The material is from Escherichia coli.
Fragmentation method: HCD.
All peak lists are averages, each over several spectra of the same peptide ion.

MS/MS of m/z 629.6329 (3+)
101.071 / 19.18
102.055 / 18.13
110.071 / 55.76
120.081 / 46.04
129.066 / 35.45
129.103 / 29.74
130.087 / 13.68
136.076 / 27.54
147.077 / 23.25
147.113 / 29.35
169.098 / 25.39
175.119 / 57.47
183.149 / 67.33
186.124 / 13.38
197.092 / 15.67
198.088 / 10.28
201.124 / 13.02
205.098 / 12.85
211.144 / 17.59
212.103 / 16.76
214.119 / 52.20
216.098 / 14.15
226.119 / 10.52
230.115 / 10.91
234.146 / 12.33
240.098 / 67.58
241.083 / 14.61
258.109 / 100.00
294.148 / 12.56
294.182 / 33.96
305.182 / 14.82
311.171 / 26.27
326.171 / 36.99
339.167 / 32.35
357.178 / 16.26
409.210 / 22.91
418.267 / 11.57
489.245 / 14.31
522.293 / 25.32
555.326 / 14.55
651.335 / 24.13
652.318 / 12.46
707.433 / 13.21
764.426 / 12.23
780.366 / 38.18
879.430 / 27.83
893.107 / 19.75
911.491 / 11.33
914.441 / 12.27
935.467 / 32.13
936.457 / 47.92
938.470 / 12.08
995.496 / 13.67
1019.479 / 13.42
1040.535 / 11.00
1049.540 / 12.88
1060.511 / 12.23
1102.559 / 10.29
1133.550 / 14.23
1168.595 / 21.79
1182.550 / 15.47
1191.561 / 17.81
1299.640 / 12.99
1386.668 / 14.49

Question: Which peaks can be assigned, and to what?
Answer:
- immonium Q, 101.071
- a1, 102.055
- immonium F, 120.081
- y1-H2O, 129.103
- y1-NH3, 130.087
- y1, 147.113
- a2, 230.115
- b2-H2O, 240.098
- b2-NH3, 241.083
- b2, 258.109
- y2, 294.182
- y5²⁺, 326.171
- b3-H2O, 339.167
- b3, 357.178
- y3, 409.210
- y4, 522.293
- y5, 651.335
- y6, 764.426
- y15²⁺, 879.430
- y7, 911.491
- y8, 1040.535
- y10, 1168.595

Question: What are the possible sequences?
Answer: EQVQSM(+15.99)GAEFLELDFK (high, 99%)

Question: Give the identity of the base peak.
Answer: The ion b2 accounts for m/z 258.109: the first 2 residues (EQ), charge 1+.

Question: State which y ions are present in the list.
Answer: y1, y2, y3, y4, y5, y6, y7, y8, y10 and y15.

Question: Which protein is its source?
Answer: NAD(P) transhydrogenase subunit alpha (pntA, P07001), residues 202 to 217.

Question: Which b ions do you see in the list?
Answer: b2 and b3.